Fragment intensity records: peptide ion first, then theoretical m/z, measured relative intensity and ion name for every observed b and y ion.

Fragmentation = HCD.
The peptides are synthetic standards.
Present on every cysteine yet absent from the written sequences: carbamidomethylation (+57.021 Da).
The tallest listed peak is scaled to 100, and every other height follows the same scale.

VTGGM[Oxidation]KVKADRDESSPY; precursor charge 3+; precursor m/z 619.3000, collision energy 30
182.081 1 y1+
201.123 18 b2+
279.134 100 y2+
366.166 5 y3+
590.297 3 b6+
637.830 3 b12++
697.849 2 y12++
702.351 3 b13++
745.867 8 b14++
771.367 9 y13++
789.383 85 b15++
799.878 3 y14++
828.388 61 y15++
853.369 2 y7+
878.912 48 y16++
968.396 2 y8+
1039.433 4 y9+
1167.528 4 y10+
1266.596 1 y11+

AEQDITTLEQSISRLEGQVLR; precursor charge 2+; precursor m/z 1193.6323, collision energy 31
175.119 35 y1+
201.087 6 b2+
288.203 5 y2+
387.271 4 y3+
444.173 13 b4+
557.257 8 b5+
572.352 45 y5+
658.304 4 b6+
693.397 36 y12++
701.394 4 y6+
814.478 11 y7+
972.050 100 y17++
1001.479 4 b9+
1029.563 9 y18++
1093.592 18 y19++
1814.913 14 b16+

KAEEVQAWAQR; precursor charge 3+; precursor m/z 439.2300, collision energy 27
175.119 14 y1+
187.611 3 y3++
200.139 3 b2+
279.150 4 b5++
280.651 12 y4++
303.178 20 y2+
316.169 2 y5++
329.182 7 b3+
343.179 8 b6++
374.215 100 y3+
378.698 2 b7++
458.225 43 b4+
471.738 2 b8++
557.293 63 b5+
560.294 94 y4+
631.331 95 y5+
685.352 24 b6+
756.389 29 b7+
759.390 9 y6+